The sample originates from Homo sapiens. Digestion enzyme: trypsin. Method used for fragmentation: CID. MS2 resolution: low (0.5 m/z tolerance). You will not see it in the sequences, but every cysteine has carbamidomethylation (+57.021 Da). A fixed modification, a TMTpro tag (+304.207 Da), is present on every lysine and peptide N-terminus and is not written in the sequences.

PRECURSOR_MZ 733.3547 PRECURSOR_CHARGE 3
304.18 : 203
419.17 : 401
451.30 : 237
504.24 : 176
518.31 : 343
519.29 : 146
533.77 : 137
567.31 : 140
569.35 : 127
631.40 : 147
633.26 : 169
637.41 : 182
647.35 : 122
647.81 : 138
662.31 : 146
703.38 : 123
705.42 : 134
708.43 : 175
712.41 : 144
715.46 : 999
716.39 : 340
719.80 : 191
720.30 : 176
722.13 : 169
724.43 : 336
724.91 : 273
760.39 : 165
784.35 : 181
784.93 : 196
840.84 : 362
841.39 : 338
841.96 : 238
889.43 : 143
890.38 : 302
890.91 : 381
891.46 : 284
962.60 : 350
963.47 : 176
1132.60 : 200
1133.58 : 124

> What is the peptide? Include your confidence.
FGGAAGSDVDQEEIVDER (99%)

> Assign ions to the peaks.
m/z 304.18: y2
m/z 419.17: y3
m/z 518.31: y4
m/z 519.29: y4 iso1
m/z 533.77: b9 2+
m/z 631.40: y5
m/z 637.41: b4
m/z 708.43: b5
m/z 719.80: b12 2+
m/z 760.39: y6
m/z 784.35: b13 2+
m/z 840.84: b14 2+
m/z 889.43: y7
m/z 890.91: b15 2+
m/z 1132.60: y9
m/z 1133.58: y9 iso1

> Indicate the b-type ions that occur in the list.
b4, b5, b9, b12, b13, b14 and b15.